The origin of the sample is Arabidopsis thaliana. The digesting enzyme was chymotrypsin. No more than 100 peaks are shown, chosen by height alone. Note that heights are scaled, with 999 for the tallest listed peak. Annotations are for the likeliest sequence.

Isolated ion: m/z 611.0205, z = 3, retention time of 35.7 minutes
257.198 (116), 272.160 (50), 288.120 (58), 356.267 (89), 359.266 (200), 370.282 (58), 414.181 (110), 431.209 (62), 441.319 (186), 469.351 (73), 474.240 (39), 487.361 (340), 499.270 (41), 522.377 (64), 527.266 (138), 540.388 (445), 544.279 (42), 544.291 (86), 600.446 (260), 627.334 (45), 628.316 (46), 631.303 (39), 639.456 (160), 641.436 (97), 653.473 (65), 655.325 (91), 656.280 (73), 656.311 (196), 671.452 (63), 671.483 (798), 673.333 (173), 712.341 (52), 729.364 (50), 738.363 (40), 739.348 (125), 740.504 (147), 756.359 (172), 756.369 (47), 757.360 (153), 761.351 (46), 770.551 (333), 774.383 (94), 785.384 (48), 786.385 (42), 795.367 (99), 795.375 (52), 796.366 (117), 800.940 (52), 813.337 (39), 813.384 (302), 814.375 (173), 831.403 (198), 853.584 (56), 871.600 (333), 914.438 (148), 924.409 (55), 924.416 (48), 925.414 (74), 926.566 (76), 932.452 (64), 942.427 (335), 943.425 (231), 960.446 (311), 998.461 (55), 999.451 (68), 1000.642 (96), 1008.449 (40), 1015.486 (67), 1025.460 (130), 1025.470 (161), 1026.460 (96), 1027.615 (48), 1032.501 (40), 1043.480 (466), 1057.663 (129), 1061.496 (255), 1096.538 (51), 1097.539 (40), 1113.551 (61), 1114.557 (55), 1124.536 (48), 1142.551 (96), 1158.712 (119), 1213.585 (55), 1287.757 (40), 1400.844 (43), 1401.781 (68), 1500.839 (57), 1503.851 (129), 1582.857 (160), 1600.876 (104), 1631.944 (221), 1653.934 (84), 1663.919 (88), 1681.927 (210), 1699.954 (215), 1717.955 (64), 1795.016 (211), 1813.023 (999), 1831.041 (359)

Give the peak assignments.
257.198 int KK
272.160 int TVA
288.120 int ETG
356.267 int KKV
359.266 y3+
370.282 int IKK
414.181 b4-NH3+
431.209 b4+
441.319 int AIKK
469.351 y4-H2O+
474.240 int KCLE
487.361 y4+
527.266 b5-NH3+
544.291 b5+
600.446 y5+
655.325 b6-H2O+
656.311 b6-NH3+
671.483 y6+
673.333 b6+
756.369 b7-H2O+
770.551 y7+
774.383 b7+
800.940 b15++
814.375 b8-NH3+
831.403 b8+
853.584 y8-H2O+
871.600 y8+
932.452 a9+
960.446 b9+
1000.642 y9+
1043.480 b10-H2O+
1057.663 y10+
1061.496 b10+
1142.551 b11-H2O+
1158.712 y11+
1213.585 b12-H2O+
1287.757 y12+
1400.844 y13+
1503.851 y14+
1582.857 b15-H2O+
1600.876 b15+
1631.944 y15+
1681.927 b16-H2O+
1699.954 b16+
1831.041 prec+

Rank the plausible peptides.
{"QAKCLETGETVAIKKVL": "near certain, 99%"}

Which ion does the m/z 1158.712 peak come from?
The ion at m/z 1158.712 is y11+, corresponding to the last 11 residues (TGETVAIKKVL), charge 1+.

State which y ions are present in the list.
y3, y4, y5, y6, y7, y8, y9, y10, y11, y12, y13, y14 and y15.

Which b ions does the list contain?
b4, b5, b6, b7, b8, b9, b10, b15 and b16.

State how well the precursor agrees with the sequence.
We calculate m/z 611.0168, so the error is +6.1 ppm.